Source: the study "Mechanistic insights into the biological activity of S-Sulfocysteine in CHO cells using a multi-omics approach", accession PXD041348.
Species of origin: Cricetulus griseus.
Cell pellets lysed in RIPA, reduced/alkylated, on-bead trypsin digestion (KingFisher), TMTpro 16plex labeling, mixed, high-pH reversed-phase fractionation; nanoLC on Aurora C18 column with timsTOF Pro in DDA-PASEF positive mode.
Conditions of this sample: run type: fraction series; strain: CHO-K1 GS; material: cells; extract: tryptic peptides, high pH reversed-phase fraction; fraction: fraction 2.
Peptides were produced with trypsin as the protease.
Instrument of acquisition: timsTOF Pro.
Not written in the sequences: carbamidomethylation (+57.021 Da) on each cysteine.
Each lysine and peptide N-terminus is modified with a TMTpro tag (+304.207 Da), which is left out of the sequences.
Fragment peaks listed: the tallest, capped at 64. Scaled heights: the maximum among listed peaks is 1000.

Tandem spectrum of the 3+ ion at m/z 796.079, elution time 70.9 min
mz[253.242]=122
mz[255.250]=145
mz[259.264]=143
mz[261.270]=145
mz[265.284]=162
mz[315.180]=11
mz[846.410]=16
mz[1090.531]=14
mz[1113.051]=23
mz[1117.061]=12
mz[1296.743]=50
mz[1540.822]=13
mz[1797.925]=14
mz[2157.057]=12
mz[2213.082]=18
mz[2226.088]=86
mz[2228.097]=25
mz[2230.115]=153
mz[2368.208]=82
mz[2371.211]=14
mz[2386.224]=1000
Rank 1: KDEGSGNPFQEAGTQGR (weak, 60%)
Peak assignments:
2386.22: precursor
846.41: y8
1090.53: y10
1797.93: b11
1540.82: b9